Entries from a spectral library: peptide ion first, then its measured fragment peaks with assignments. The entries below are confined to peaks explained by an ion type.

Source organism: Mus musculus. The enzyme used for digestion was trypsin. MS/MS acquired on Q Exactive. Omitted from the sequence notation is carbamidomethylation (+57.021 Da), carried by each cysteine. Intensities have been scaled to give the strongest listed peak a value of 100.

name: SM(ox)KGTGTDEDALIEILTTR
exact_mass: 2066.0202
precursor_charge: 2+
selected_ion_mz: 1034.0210
masses: [1705.86,1704.85,732.43,1388.72,1546.82,1489.78,1029.63,175.12,916.99,1025.01,235.07,363.17,628.34,490.30,171.08]
heights: [100.0,78.9,43.6,37.9,37.1,32.4,31.5,31.0,30.8,30.5,29.6,28.6,28.0,27.4,20.6]
annotation: ["y16 iso1","y16","y6","y12","y14","y13","y9","y1","y17^2","precursor-H2O^2","b2","b3","y11-H2O^2","y4","b2-CH4SO"]
Conf.: 99%

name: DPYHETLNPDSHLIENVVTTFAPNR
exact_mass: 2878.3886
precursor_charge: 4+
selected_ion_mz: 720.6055
masses: [806.42,457.25,604.32,386.21,938.42,881.91,988.46,705.36,881.41,227.18,215.14,970.43,369.19,760.85,703.81,199.18,760.34,987.96,816.88,201.12,513.21,905.47,642.25,838.37,929.93,203.10,695.29,243.13,212.10,225.10,213.09]
heights: [100.0,56.0,53.6,44.8,40.2,36.0,30.4,28.5,24.9,23.0,20.6,19.1,17.8,17.5,15.4,15.3,14.4,14.3,13.1,8.5,7.1,6.9,6.3,5.9,5.8,4.9,4.8,4.4,4.1,3.7,3.6]
annotation: ["y7","y4","y5","y3","b16^2","b15^2 iso1","b17^2 iso1","y6","b15^2","internal-LI","internal-TL","b8","y3-NH3","b13^2 iso1","b12^2","internal-LI-CO","b13^2","b17^2","b14^2","internal-VT","b4","y8","b5","b7-H2O","b16-NH3^2","internal-TT","b12-NH3^2","internal-IE","internal-NP","internal-SH","b2"]
Conf.: 99%